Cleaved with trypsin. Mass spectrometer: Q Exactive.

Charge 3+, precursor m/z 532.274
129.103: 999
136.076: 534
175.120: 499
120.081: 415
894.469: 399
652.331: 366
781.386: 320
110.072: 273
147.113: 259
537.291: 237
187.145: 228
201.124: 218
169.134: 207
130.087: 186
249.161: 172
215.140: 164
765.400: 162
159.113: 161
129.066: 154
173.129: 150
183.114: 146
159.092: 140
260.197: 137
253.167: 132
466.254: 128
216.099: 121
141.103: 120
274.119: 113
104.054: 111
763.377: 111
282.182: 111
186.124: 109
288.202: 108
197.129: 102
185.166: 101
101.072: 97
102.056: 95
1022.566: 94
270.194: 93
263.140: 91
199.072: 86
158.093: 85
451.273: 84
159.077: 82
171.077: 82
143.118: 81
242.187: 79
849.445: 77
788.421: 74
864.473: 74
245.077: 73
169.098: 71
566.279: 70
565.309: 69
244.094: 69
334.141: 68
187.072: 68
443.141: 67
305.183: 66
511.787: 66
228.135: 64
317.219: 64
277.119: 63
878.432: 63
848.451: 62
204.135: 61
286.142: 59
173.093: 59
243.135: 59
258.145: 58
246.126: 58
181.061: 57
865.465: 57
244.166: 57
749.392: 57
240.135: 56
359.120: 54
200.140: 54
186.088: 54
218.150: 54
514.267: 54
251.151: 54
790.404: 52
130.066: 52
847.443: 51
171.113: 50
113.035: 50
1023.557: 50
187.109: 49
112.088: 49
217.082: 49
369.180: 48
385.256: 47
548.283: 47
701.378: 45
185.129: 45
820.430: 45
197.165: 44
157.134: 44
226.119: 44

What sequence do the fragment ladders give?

Precursor record: m/z 532.274 | charge 3+ | neutral mass 1593.800 Da.

y ladder, read from the C-terminal end, beginning with water plus a proton (19.018):
y1 175.120: +156.102 = R
y2 288.202: +113.082 = L/I
y3 451.273: +163.071 = Y
y4 565.309: +114.036 = N
y5 652.331: +87.022 = S
y6 781.386: +129.055 = E
y7 894.469: +113.083 = L/I
y8 1022.566: +128.097 = K
From the final y ion to the full peptide (MH+): 572.24 = a gap, not read here

From these steps alone: [572.24]KLESNYLR. Read L as L or I.

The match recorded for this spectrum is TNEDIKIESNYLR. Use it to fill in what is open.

TNEDI weighs 572.244, for the gap of 572.24.
Whole peptide: calculated 1593.800 Da, measured 1593.800.

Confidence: very strong, 99%
Peak labels: 102.056: imm(E) | 112.088: imm(R-NH3) | 136.076: imm(Y) | 158.093: y1-NH3 | 175.120: y1 | 199.072: b2-NH3 | 216.099: b2 | 270.194: y2-H2O | 288.202: y2 | 359.120: int. NED | 443.141: b4-NH3 | 451.273: y3 | 511.787: y8^2+ | 548.283: y4-NH3 | 565.309: y4 | 652.331: y5 | 763.377: y6-H2O | 781.386: y6 | 894.469: y7 | 1022.566: y8